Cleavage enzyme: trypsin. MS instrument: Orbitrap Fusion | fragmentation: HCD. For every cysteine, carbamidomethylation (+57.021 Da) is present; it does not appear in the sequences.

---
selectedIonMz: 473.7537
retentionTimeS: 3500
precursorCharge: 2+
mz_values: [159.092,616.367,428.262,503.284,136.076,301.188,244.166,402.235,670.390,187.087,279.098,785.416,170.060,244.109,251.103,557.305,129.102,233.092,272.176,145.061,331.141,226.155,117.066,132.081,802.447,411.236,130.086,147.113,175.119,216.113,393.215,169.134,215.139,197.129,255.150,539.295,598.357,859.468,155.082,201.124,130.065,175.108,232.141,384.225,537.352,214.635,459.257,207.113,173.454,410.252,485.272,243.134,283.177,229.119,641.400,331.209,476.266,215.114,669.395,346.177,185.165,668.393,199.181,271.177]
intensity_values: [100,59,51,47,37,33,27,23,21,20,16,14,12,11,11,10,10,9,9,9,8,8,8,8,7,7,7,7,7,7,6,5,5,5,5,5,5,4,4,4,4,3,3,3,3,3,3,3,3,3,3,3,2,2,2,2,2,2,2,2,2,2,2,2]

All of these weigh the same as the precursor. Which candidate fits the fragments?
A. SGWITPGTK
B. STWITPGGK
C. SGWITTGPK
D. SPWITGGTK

Candidate C: SGWITTGPK. Count of matched b and y ions: 8 for A, 3 for B, 10 for C and 2 for D.

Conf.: very high
Annotation: {"a_2": 117.066, "y_1-H2O": 129.102, "y_1-NH3": 130.086, "b_2": 145.061, "y_1": 147.113, "int GP": 155.082, "immonium W": 159.092, "int IT-H2O": 197.129, "int IT": 215.139, "int GW-CO": 216.113, "y_2-H2O": 226.155, "int GW": 244.109, "y_2": 244.166, "y_3-H2O": 283.177, "y_3": 301.188, "b_3": 331.141, "y_4-H2O": 384.225, "y_7-NH3²⁺": 393.215, "y_4": 402.235, "y_5-H2O": 485.272, "y_5": 503.284, "y_6-H2O": 598.357, "y_6": 616.367, "y_7-NH3": 785.416, "y_7": 802.447, "y_8": 859.468}
Likely co-fragmented peptide: YDLEPVGR [z=2] - y_1 175.119, y_2 232.141, b_2 279.098, y_3 331.209, y_4 428.262, y_5 557.305, y_6 670.390